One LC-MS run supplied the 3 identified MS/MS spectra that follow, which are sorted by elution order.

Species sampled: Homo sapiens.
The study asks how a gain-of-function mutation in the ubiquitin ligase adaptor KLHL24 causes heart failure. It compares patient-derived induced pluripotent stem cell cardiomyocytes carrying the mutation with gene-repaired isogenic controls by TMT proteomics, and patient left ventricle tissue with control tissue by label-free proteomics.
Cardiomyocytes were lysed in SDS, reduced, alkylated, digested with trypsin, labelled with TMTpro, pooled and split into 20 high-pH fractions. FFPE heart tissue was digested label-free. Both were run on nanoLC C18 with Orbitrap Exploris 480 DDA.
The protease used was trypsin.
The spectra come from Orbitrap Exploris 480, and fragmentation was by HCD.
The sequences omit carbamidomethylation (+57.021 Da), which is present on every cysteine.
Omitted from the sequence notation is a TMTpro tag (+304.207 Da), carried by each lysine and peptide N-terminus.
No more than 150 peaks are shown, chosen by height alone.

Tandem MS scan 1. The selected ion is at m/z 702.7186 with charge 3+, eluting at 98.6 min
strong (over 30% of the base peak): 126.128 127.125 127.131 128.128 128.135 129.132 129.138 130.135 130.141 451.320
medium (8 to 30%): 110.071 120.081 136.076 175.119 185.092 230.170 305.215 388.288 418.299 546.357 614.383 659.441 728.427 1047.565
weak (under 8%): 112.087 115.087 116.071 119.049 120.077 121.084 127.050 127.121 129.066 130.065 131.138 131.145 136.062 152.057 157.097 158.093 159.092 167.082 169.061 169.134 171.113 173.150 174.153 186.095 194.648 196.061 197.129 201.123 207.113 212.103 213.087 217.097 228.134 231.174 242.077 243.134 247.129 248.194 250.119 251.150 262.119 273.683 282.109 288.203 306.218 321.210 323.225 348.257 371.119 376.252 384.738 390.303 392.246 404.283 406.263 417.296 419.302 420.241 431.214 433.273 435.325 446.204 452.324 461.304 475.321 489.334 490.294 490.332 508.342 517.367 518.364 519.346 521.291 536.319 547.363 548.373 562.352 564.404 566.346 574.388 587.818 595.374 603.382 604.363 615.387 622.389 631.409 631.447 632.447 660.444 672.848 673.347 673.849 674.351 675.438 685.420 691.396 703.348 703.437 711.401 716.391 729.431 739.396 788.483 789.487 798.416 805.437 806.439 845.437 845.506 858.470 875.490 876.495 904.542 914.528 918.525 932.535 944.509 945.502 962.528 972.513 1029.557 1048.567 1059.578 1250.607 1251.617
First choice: LQIEGSDPSFNYK
How sure: 99%
Competing matches: none
Labelled peaks: F immonium = 120.081; F immonium M+1 = 121.084; reporter = 126.128; reporter = 127.121; reporter = 127.125; reporter = 127.131; reporter = 128.128; reporter = 128.135; reporter = 129.132; reporter = 129.138; reporter = 130.135; reporter = 130.141; reporter = 131.138; reporter = 131.145; Y immonium = 136.076; internal-PS-CO = 157.097; internal-PS-H2O = 167.082; internal-PS = 185.092; internal-PS M+1 = 186.095; internal-DP = 213.087; internal-IE = 243.134; internal-FN = 262.119; tag ion = 305.215; tag ion M+1 = 306.218; a1 = 390.303; b1 = 418.299; b1 M+1 = 419.302; internal-PSFN = 446.204; y1 = 451.320; y1 M+1 = 452.324; a2 = 518.364; y6-H2O++ = 521.291; b2 = 546.357; b2 M+1 = 547.363; y2 = 614.383; y2 M+1 = 615.387; a3 = 631.447; a3 M+1 = 632.447; b3 = 659.441; b3 M+1 = 660.444; y3-NH3 = 711.401; y3 = 728.427; y3 M+1 = 729.431; b4 = 788.483; b4 M+1 = 789.487; b5 = 845.506; y4-NH3 = 858.470; y4 = 875.490; y4 M+1 = 876.495; a6 = 904.542; b6-H2O = 914.528; b6 = 932.535; y5-H2O = 944.509; y5-NH3 = 945.502; y5 = 962.528; b7-H2O = 1029.557; b7 = 1047.565; b7 M+1 = 1048.567; y6 = 1059.578

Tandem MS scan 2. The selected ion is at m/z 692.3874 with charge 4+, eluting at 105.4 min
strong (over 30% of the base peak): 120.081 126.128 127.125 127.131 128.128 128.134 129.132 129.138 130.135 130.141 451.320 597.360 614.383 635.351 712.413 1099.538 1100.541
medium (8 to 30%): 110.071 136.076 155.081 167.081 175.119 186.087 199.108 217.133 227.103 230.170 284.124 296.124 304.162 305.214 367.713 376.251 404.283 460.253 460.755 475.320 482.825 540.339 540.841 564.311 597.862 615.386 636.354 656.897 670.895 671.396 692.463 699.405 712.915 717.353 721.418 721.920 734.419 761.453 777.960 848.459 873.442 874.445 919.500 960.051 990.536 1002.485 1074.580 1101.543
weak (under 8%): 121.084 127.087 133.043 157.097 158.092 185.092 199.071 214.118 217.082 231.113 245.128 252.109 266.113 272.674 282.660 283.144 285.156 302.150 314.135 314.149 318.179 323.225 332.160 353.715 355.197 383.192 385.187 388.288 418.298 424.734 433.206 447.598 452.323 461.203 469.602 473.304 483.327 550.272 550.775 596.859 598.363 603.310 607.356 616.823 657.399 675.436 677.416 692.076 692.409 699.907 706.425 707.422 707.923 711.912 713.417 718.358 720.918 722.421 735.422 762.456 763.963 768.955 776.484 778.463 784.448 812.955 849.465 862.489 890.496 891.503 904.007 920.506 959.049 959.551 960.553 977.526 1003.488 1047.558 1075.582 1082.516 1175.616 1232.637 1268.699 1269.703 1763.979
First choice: AVGKDNFTLIPEGVNGIEER
How sure: 99%
Competing matches: none
Labelled peaks: F immonium = 120.081; F immonium M+1 = 121.084; reporter = 126.128; reporter = 127.125; reporter = 127.131; reporter = 128.128; reporter = 128.134; reporter = 129.132; reporter = 129.138; reporter = 130.135; reporter = 130.141; y1-NH3 = 158.092; y1 = 175.119; internal-PEG-H2O = 266.113; internal-PEG = 284.124; internal-NGI = 285.156; y2 = 304.162; tag ion = 305.214; b1 = 376.251; internal-PEGV = 383.192; y3 = 433.206; b2 = 475.320; b4++ = 482.825; b4++ M+1 = 483.327; b5++ = 540.339; b5++ M+1 = 540.841; y10++ = 550.272; y10++ M+1 = 550.775; b6++ = 597.360; b6++ M+1 = 597.862; b6++ M+2 = 598.363; y5 = 603.310; b7++ = 670.895; b7++ M+1 = 671.396; b8-H2O++ = 712.413; b8-H2O++ M+1 = 712.915; b8-H2O++ M+2 = 713.417; y6 = 717.353; y6 M+1 = 718.358; b8++ = 721.418; b8++ M+1 = 721.920; b8++ M+2 = 722.421; b9-H2O++ = 768.955; b9++ = 777.960; b9++ M+1 = 778.463; y8 = 873.442; y8 M+1 = 874.445; y9 = 1002.485; y9 M+1 = 1003.488; y10-NH3 = 1082.516; y10 = 1099.538; y10 M+1 = 1100.541; y10 M+2 = 1101.543
Likely interfering peptide: VCAVNAAGQGPFSEPSEFYK, 4+, precursor 692.36. Ions: y1 = 451.320; b2 = 564.311; y2 = 614.383; b3 = 635.351; b4 = 734.419; y3 = 761.453; b5 = 848.459; y4 = 890.496; b6 = 919.500; y5 = 977.526; b7 = 990.536; b8 = 1047.558; y6 = 1074.580; b9 = 1175.616; b10 = 1232.637

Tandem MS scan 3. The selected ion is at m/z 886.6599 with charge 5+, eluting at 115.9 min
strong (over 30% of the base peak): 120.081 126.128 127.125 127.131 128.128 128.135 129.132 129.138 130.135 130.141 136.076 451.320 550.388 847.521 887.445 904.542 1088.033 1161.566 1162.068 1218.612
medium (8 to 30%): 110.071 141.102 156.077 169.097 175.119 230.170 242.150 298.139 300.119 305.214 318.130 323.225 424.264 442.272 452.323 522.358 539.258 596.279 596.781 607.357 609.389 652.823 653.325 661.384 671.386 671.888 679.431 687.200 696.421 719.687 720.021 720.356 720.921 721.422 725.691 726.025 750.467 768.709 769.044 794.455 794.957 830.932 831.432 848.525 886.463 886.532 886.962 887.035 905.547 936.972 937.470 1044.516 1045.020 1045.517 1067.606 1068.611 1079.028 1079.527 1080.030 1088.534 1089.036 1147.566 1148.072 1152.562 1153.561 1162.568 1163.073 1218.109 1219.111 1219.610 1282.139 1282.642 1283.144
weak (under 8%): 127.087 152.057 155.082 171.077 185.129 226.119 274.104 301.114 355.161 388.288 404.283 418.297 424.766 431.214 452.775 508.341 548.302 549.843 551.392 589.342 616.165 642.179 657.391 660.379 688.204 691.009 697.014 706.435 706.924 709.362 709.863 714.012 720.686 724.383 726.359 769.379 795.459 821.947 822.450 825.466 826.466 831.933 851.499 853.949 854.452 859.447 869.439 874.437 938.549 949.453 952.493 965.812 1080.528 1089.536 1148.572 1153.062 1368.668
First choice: HFACEQNLLSRPDGSASFLQGDTSVLAGVYGPAEVK
How sure: 99%
Competing matches: none
Labelled peaks: H immonium = 110.071; F immonium = 120.081; reporter = 126.128; internal-GP-CO = 127.087; reporter = 127.125; reporter = 127.131; reporter = 128.128; reporter = 128.135; reporter = 129.132; reporter = 129.138; reporter = 130.135; reporter = 130.141; Y immonium = 136.076; internal-PA-CO = 141.102; internal-GP = 155.082; internal-PA = 169.097; internal-LA = 185.129; internal-GPA = 226.119; internal-LQ = 242.150; internal-GDT = 274.104; internal-PAE = 298.139; internal-QGD = 301.114; tag ion = 305.214; internal-GPAE = 355.161; y5++ = 424.264; y5++ M+1 = 424.766; b1 = 442.272; y1 = 451.320; y1 M+1 = 452.323; y6++ = 452.775; b6++ = 539.258; y2 = 550.388; y2 M+1 = 551.392; b2 = 589.342; b7++ = 596.279; b7++ M+1 = 596.781; b8++ = 652.823; b8++ M+1 = 653.325; b3 = 660.379; y3 = 679.431; b9++ = 709.362; b9++ M+1 = 709.863; b17+++ = 725.691; b17+++ M+1 = 726.025; b17+++ M+2 = 726.359; y4 = 750.467; b11++ = 830.932; b11++ M+1 = 831.432; b11++ M+2 = 831.933; y5 = 847.521; y5 M+1 = 848.525; y6 = 904.542; y6 M+1 = 905.547; b13++ = 936.972; b13++ M+1 = 937.470; b5 = 949.453; b16++ = 1044.516; b16++ M+1 = 1045.020; b16++ M+2 = 1045.517; y7 = 1067.606; y7 M+1 = 1068.611; b17-H2O++ = 1079.028; b17-H2O++ M+1 = 1079.527; b17-H2O++ M+2 = 1080.030; b17-H2O++ M+3 = 1080.528; b17++ = 1088.033; b17++ M+1 = 1088.534; b17++ M+2 = 1089.036; b17++ M+3 = 1089.536; b18-H2O++ = 1152.562; b18-H2O++ M+1 = 1153.062; b18-H2O++ M+2 = 1153.561; b18++ = 1161.566; b18++ M+1 = 1162.068; b18++ M+2 = 1162.568; b18++ M+3 = 1163.073; b19++ = 1218.109; b19++ M+1 = 1218.612; b19++ M+2 = 1219.111; b19++ M+3 = 1219.610; b20++ = 1282.139; b20++ M+1 = 1282.642; b20++ M+2 = 1283.144